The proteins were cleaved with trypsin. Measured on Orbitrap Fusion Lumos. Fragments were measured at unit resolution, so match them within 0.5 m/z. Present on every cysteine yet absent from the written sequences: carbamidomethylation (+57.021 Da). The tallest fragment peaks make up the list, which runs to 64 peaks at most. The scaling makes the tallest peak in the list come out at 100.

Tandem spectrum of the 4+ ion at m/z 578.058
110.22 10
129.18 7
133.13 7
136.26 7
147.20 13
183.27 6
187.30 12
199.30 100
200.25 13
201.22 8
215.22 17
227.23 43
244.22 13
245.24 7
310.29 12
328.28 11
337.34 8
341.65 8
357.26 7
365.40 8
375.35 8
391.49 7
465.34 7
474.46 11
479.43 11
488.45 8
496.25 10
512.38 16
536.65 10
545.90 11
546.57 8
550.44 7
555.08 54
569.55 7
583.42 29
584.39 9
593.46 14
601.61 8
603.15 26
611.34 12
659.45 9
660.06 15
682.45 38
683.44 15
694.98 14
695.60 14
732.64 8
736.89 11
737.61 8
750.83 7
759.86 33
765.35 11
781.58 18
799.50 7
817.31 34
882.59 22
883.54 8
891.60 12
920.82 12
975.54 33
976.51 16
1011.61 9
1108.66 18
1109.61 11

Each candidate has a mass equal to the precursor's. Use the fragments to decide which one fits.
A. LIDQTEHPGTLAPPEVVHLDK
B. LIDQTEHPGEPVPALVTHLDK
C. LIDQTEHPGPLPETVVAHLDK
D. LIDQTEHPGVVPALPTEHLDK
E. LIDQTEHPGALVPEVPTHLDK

C, i.e. LIDQTEHPGPLPETVVAHLDK. Counting the matched b and y ions gives 14 for A, 13 for B, 22 for C, 13 for D and 12 for E.

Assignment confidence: 0.99
Peak annotations: 199.30 (a2); 555.08 (y10++); 227.23 (b2); 682.45 (y6); 975.54 (y18-H2O++); 583.42 (y5); 882.59 (y8); 1108.66 (y10); 781.58 (y7); 512.38 (y4); 660.06 (y12++); 244.22 (y2-H2O); 147.20 (y1); 611.34 (y11++); 920.82 (y17++); 736.89 (y14++); 765.35 (b14++); 545.90 (y10-H2O++); 1109.61 (y10 isotope); 496.25 (b9++); 110.22 (imm. H); 1011.61 (y9); 584.39 (y5 isotope); 375.35 (y3); 883.54 (y8 isotope); 601.61 (b11++); 391.49 (y7++); 129.18 (y1-H2O); 357.26 (y3-H2O)